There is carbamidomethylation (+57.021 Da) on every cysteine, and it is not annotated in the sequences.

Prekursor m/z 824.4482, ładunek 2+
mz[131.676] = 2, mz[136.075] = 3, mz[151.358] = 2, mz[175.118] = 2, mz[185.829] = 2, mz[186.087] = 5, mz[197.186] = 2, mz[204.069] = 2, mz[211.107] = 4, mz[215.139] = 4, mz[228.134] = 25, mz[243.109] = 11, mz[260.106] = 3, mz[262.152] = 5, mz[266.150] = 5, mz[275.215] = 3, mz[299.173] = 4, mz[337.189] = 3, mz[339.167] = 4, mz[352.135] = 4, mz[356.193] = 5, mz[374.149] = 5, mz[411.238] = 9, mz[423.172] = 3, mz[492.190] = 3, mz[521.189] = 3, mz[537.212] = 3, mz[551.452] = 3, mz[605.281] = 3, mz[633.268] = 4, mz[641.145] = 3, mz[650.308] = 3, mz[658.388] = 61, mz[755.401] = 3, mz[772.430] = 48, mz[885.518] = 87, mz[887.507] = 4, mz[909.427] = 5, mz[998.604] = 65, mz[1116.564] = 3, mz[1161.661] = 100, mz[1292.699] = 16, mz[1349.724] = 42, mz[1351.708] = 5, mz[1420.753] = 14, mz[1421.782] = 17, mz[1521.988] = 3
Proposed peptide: INAGMYILNPSVLSR
Conf.: firm
Other candidates: n/a
Modifications: none
Theoretical neutral mass: 1646.8814 Da
Error: +0.3 ppm
Bond coverage: 10 of 14
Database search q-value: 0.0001
Observed mass: 1646.882 Da
Residues the ladder does not order: I1-N2, P10-L13
Peak identities:
- immonium Y, 136.075
- y1, 175.118
- int. NA, 186.087
- b2-NH3, 211.107
- b2, 228.134
- int. NAG, 243.109
- int. AGM, 260.106
- y2, 262.152
- b3, 299.173
- b4-NH3, 339.167
- int. GMY, 352.135
- b4, 356.193
- int. NAGM, 374.149
- int. AGMY, 423.172
- b6-NH3, 633.268
- b6, 650.308
- y6, 658.388
- y7-NH3, 755.401
- y7, 772.430
- y8, 885.518
- y9, 998.604
- y10, 1161.661
- y11, 1292.699
- y12, 1349.724
- y13, 1420.753

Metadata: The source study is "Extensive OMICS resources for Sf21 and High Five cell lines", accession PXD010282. The study's record names Spodoptera frugiperda and Trichoplusia ni. Sample details: strain: High Five; material: cells; extract: tryptic peptides, high pH reversed-phase prefractionated; method: MaxQuant Andromeda peak list, HCD FTMS. Digested with trypsin. Multiply charged fragments may be listed at their singly charged m/z, since the data were charge-deconvoluted.